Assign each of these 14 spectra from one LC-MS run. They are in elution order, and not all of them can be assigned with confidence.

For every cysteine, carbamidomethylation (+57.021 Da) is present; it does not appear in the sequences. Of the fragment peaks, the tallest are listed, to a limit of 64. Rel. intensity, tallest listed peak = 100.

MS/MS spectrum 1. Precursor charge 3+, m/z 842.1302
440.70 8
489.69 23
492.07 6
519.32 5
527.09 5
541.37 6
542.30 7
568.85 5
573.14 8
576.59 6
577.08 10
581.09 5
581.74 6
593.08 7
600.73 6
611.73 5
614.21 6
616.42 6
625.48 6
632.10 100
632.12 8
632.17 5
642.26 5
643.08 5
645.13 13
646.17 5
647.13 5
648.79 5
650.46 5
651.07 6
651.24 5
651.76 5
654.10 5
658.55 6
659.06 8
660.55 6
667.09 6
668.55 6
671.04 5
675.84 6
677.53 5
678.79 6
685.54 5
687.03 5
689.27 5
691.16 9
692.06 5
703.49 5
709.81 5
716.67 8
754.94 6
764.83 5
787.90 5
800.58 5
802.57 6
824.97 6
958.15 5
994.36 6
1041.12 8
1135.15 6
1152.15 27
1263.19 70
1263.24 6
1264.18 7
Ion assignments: none
Possible sequences: none found

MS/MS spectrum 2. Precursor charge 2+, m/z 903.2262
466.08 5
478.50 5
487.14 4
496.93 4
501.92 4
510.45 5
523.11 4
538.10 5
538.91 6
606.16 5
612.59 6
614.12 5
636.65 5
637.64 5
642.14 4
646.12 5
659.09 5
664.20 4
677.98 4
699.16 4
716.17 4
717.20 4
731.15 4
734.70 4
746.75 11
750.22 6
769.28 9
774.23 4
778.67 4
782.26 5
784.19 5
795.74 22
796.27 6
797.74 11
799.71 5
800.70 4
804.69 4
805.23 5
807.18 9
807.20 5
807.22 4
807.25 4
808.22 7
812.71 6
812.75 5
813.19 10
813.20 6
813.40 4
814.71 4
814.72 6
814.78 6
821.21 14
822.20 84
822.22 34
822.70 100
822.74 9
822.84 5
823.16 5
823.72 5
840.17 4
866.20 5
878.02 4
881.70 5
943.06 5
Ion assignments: none
Possible sequences: unidentified

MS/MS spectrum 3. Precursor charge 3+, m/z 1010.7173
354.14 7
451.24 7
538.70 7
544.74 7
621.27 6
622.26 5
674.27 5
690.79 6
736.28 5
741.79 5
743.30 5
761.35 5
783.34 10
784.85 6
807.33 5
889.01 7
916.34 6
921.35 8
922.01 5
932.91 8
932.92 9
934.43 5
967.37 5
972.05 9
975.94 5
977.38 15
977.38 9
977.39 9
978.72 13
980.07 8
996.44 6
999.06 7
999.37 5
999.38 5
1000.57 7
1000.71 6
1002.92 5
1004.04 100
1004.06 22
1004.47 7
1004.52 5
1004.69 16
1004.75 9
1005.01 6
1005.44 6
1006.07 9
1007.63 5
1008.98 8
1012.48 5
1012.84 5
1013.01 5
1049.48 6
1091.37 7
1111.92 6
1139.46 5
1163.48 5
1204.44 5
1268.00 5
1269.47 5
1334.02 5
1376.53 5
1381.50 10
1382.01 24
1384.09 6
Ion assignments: none
Possible sequences: none found

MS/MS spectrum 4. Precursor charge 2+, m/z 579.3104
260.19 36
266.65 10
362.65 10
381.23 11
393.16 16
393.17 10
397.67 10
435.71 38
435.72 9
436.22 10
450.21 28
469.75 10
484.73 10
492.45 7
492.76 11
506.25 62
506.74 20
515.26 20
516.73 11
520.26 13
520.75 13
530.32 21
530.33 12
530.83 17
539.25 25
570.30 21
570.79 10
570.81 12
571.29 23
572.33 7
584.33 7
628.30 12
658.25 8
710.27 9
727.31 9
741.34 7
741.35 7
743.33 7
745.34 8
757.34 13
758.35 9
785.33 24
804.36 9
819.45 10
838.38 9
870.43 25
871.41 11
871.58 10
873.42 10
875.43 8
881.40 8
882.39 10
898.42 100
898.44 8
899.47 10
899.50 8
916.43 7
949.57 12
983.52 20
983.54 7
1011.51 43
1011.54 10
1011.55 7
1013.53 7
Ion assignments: y2 +LK at 260.19 | y5 +Y(+79.97)EL at 745.34 | y6 +Q at 873.42 | y7^2 +R at 515.26 | b5 at 785.33 | b5^2 at 393.17 | b6 +L at 898.42 | b7 +L at 1011.51 | b7^2 at 506.25 | y7-NH3^2 at 506.74 | b6-NH3 at 881.40 | a5 at 757.34 | a6 at 870.43 | p-H3PO4^2 at 530.32 | p-H2O^2 at 570.30 | p-NH3^2 at 570.79
Possible sequences:
1. KRQY(+79.97)ELLK (0.70)
2. anything else (0.30)

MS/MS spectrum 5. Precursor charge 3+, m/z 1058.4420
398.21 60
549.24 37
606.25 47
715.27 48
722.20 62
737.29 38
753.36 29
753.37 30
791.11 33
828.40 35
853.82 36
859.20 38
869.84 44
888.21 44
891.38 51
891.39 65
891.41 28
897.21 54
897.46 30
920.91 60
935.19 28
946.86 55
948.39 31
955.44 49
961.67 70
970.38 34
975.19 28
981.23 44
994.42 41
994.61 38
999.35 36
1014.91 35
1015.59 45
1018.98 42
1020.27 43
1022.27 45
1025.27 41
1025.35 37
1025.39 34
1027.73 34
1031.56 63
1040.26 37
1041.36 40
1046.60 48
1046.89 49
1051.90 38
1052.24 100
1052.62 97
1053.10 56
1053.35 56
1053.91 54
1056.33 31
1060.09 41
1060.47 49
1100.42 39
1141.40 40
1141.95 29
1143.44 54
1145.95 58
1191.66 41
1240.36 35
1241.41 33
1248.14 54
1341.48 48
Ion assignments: none
Possible sequences: no confident match

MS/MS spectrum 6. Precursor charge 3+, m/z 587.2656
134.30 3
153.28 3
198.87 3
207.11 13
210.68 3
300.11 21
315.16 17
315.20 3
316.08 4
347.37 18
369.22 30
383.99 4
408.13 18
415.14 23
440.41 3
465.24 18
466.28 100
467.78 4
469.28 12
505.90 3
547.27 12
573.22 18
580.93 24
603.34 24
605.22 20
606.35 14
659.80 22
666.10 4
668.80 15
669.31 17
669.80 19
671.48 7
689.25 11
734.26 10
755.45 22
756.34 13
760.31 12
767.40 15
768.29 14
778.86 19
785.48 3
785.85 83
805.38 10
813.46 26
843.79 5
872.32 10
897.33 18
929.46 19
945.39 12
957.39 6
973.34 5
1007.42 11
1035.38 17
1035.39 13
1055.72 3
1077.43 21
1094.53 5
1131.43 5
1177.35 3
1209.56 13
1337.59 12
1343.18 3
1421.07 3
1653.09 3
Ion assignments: y3 +PPR at 369.22 | y4 +P at 466.28 | y5 +H at 603.34 | y7 +YY at 929.46 | y7^2 at 465.24 | y10^2 +EDY at 668.80 | y12^2 +AY at 785.85 | y10-H2O^2 at 659.80 | p-H2O^3 at 580.93 | int(DYYY) at 605.22
Possible sequences:
1. STAYEDYYYHPPPR selected as M+1 (0.90)
Bond coverage: 6 of 13

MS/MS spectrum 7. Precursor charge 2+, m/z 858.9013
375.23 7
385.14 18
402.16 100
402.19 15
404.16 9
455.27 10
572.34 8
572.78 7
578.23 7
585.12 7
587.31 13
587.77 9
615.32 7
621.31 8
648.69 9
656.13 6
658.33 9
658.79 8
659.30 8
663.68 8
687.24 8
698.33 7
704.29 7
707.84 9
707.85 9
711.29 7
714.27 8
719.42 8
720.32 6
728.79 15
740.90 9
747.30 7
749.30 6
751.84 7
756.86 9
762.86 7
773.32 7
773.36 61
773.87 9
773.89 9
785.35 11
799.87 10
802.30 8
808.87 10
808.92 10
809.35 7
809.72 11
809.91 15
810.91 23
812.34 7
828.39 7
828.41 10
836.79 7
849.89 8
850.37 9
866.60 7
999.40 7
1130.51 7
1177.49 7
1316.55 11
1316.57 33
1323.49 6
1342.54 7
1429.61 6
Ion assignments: none
Possible sequences: not identified

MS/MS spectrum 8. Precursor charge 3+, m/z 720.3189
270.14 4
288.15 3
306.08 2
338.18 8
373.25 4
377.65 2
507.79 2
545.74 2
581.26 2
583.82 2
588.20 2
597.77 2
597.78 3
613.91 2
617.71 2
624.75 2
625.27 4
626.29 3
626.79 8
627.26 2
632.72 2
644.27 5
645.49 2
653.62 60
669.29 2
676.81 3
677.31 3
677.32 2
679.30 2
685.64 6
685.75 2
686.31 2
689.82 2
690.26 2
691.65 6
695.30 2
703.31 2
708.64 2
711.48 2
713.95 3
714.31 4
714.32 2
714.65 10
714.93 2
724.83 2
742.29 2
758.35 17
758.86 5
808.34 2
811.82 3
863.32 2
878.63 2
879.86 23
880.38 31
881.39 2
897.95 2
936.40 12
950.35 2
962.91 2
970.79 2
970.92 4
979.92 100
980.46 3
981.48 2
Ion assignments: none
Possible sequences: unassigned

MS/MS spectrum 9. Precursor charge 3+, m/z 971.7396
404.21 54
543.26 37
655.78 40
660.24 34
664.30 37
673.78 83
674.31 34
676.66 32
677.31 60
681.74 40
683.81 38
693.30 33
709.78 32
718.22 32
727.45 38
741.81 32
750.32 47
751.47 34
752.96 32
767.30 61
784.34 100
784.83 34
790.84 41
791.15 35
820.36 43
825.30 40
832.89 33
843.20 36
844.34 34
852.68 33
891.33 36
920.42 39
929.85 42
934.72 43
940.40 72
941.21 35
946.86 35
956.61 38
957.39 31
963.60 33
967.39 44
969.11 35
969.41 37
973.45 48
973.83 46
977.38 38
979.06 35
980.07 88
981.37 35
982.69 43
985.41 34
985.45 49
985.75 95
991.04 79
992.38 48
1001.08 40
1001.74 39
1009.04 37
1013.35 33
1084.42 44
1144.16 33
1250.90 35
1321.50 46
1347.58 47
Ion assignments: none
Possible sequences: unassigned

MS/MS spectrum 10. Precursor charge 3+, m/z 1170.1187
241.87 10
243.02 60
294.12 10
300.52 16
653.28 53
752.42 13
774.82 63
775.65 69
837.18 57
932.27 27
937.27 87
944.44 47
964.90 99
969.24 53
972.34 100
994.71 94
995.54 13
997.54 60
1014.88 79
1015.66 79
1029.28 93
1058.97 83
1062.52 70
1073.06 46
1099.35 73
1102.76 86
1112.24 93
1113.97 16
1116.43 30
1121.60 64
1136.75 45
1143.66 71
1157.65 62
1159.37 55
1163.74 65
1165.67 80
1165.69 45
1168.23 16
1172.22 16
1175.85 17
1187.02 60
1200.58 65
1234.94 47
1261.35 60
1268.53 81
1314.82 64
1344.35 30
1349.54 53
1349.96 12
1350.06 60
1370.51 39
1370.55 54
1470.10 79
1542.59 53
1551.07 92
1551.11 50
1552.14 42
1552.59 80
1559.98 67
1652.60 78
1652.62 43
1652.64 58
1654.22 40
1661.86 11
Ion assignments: none
Possible sequences: not identified

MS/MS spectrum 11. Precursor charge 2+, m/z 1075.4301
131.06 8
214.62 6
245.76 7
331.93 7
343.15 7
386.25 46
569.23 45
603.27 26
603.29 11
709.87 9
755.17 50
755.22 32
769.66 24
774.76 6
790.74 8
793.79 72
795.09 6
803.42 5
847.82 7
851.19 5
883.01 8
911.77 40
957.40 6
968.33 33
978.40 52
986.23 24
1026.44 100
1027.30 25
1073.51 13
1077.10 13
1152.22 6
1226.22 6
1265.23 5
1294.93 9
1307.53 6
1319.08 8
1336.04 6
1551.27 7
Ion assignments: none
Possible sequences: unassigned

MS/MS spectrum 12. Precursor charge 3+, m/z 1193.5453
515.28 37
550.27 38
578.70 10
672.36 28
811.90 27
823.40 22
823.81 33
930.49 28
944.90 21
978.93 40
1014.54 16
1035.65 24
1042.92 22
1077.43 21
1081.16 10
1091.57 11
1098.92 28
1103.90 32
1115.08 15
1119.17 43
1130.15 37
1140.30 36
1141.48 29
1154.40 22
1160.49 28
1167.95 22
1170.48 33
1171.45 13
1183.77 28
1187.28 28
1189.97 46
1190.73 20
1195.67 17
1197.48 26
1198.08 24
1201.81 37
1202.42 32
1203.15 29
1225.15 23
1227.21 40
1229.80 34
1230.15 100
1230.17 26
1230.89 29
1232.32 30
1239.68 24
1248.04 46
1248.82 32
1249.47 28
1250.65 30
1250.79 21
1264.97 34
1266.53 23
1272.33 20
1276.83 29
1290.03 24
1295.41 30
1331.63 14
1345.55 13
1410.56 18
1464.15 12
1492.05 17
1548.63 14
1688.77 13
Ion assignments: none
Possible sequences: no peptide assigned

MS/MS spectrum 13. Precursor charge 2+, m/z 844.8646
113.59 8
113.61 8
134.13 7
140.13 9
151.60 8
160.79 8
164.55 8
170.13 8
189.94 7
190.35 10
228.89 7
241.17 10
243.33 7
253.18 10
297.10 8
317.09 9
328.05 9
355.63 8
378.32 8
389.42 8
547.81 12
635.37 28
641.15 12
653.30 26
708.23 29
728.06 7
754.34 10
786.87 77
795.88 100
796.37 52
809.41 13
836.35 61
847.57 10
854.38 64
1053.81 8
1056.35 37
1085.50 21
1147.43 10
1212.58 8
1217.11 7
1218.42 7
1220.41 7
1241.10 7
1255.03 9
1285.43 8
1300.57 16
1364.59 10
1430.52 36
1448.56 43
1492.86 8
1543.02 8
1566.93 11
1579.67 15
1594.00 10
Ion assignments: none
Possible sequences: no confident match

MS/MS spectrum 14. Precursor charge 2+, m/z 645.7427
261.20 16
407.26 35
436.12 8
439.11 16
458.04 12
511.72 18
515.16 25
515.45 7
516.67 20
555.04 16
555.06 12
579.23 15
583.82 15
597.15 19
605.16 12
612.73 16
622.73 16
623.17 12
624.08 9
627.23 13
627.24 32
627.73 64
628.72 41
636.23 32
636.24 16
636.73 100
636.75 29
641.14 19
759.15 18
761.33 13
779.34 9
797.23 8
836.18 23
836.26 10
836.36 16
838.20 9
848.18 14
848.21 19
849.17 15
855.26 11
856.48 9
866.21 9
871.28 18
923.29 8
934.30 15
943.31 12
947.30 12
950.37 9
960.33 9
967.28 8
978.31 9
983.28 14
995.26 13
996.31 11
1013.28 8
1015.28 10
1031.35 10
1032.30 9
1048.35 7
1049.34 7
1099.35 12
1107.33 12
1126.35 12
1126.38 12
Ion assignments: none
Possible sequences: unknown

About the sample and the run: Species sampled: Homo sapiens. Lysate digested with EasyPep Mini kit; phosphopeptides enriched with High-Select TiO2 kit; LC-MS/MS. Recorded for this sample: strain: HEK293T; material: cell lysate; extract: TiO2 phosphopeptide enrichment. Protease: trypsin.